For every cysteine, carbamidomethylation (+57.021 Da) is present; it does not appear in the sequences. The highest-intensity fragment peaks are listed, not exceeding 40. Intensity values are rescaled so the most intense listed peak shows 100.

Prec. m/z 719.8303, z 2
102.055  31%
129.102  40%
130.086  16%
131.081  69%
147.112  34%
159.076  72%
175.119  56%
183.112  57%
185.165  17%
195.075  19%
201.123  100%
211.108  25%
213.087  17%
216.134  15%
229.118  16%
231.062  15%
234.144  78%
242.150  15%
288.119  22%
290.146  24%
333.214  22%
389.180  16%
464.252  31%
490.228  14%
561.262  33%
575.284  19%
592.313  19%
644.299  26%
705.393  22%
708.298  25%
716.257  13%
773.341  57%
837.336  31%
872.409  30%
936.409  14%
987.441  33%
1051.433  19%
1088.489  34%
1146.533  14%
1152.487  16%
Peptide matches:
#1 EVDDQM[Oxidation]LQMVSK - 99%
Modified residues: oxidation on M6; Calculated mass: 1437.6480 Da; Precursor error: -1.3 ppm; Intensity explained: 39%; Bonds covered: 7 of 11
Fragment annotation:
147.112  y1
234.144  y2
333.214  y3
464.252  y4
592.313  y5
705.393  y6
229.118  b2
129.102  y1-H2O
130.086  y1-NH3
216.134  y2-H2O
575.284  y5-NH3
211.108  b2-H2O
716.257  b6-H2O
102.055  a1
201.123  a2
Looks chimeric with: SAETDVEM[Oxidation]AAEDR [z=2] - b2 159.076, y1 175.119, b3 288.119, y2 290.146, y4 490.228, y5 561.262, y6 708.298, y7 837.336, y8 936.409, y9 1051.433, y10 1152.487

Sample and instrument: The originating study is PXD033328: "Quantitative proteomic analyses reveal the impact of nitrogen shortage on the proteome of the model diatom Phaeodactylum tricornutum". Biological source: Phaeodactylum tricornutum. The peptides come from proteins digested with trypsin. Peptides were fragmented with HCD and the spectra were recorded on Q Exactive HF.